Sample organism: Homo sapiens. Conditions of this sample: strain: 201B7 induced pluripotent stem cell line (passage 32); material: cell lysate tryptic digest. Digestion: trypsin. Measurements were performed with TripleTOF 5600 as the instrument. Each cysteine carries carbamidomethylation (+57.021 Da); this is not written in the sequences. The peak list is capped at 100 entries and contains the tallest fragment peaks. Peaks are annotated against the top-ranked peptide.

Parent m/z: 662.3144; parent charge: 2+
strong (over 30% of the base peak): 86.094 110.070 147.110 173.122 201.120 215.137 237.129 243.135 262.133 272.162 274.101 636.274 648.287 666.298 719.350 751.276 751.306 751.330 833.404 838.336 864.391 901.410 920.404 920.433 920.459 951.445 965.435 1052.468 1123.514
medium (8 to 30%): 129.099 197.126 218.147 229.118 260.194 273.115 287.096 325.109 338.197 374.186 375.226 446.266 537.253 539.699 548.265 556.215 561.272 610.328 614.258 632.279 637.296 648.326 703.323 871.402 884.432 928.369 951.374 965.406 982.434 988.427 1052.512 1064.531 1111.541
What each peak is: 636.274 = y5, 751.306 = y6 +D, 864.391 = y7 +L, 965.435 = y8 +T, 1052.468 = y9 +S, 1123.514 = y10 +A, 201.120 = b2 +SL, 272.162 = b3 +A, 86.094 = imm L/I
First choice: SLASTLDCETAR (99%)
Modifications: only the fixed ones | Molecular formula: C52H90N16O22S | Theoretical neutral mass: 1322.6136 Da | Precursor error: +0.5 ppm | Intensity explained: 21% | Backbone bonds with an ion: 6 of 11 | Precursor neutral mass: 1322.614 Da